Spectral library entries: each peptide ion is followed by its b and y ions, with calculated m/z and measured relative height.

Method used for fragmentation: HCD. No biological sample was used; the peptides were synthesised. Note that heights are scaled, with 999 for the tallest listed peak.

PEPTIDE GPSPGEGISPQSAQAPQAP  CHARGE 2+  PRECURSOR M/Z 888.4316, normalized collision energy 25
  (116.071, 130) (y1)
  (187.108, 220) (y2)
  (412.219, 999) (y4)
  (483.256, 200) (y5)
  (525.230, 110) (b6)
  (695.336, 400) (b8)
  (782.368, 410) (b9)
  (879.421, 200) (b10)
  (994.495, 240) (y10)
  (1007.479, 100) (b11)
  (1081.527, 160) (y11)
  (1165.548, 110) (b13)
  (1293.607, 350) (b14)
  (1364.644, 829) (b15)

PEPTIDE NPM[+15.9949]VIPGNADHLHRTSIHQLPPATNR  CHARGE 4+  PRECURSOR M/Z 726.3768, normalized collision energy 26
  (175.119, 42) (y1)
  (212.103, 83) (b2)
  (328.180, 166) (y6^2)
  (359.138, 83) (b3)
  (458.207, 166) (b4)
  (517.281, 83) (y9^2)
  (558.299, 83) (y5)
  (571.291, 83) (b5)
  (626.678, 83) (y16^3)
  (655.352, 666) (y6)
  (712.357, 166) (b19^3)
  (768.436, 83) (y7)
  (778.072, 999) (y21^3)
  (814.442, 83) (y14^2)
  (815.767, 250) (y22^3)
  (848.790, 166) (y23^3)
  (896.495, 125) (y8)
  (897.801, 42) (y24^3)
  (910.445, 42) (b9)

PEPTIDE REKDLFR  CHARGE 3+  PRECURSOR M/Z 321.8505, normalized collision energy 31
  (175.119, 629) (y1)
  (218.139, 20) (y3^2)
  (265.140, 270) (b4^2)
  (286.151, 380) (b2)
  (322.187, 999) (y2)
  (414.246, 220) (b3)
  (435.271, 589) (y3)
  (529.273, 230) (b4)
  (550.298, 330) (y4)

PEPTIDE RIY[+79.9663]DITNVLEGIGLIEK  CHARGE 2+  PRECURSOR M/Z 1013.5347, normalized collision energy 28
  (147.113, 260) (y1)
  (276.155, 549) (y2)
  (389.239, 500) (y3)
  (502.324, 150) (y4)
  (528.250, 320) (b8^2)
  (559.345, 999) (y5)
  (584.792, 210) (b9^2)
  (628.249, 659) (b4)
  (649.313, 220) (b10^2)
  (672.429, 130) (y6)
  (677.824, 400) (b11^2)
  (729.451, 669) (y7)
  (734.366, 160) (b12^2)
  (741.333, 290) (b5)
  (762.877, 410) (b13^2)
  (819.419, 70) (b14^2)
  (842.381, 120) (b6)
  (858.493, 390) (y8)
  (956.424, 310) (b7)
  (971.577, 500) (y9)
  (1055.492, 899) (b8)
  (1070.646, 70) (y10)
  (1168.576, 539) (b9)
  (1184.688, 70) (y11)
  (1285.736, 150) (y12)
  (1297.619, 699) (b10)
  (1354.640, 300) (b11)
  (1398.820, 220) (y13)
  (1467.724, 480) (b12)
  (1524.746, 260) (b13)
  (1637.830, 320) (b14)
  (1750.914, 190) (b15)
  (1879.957, 70) (b16)

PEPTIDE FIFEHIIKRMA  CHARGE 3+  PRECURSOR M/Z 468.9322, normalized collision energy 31
  (261.160, 70) (b2)
  (377.197, 40) (y3)
  (434.763, 460) (y7^2)
  (499.284, 140) (y8^2)
  (505.292, 100) (y4)
  (572.818, 999) (y9^2)
  (618.376, 270) (y5)
  (629.360, 280) (y10^2)
  (674.330, 20) (b5)
  (731.460, 180) (y6)
  (868.519, 70) (y7)
  (997.561, 20) (y8)

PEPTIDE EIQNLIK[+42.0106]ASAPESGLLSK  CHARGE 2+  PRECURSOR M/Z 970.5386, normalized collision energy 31
  (147.113, 30) (y1)
  (234.145, 120) (y2)
  (243.134, 30) (b2)
  (347.229, 120) (y3)
  (371.193, 120) (b3)
  (460.313, 50) (y4)
  (485.235, 240) (b4)
  (517.334, 120) (y5)
  (598.320, 500) (b5)
  (604.366, 250) (y6)
  (711.404, 100) (b6)
  (733.409, 30) (y7)
  (830.462, 999) (y8)
  (881.509, 60) (b7)
  (901.499, 330) (y9)
  (952.546, 50) (b8)
  (988.531, 579) (y10)
  (1059.568, 689) (y11)
  (1229.674, 799) (y12)
  (1342.758, 380) (y13)
  (1455.842, 80) (y14)
  (1569.885, 70) (y15)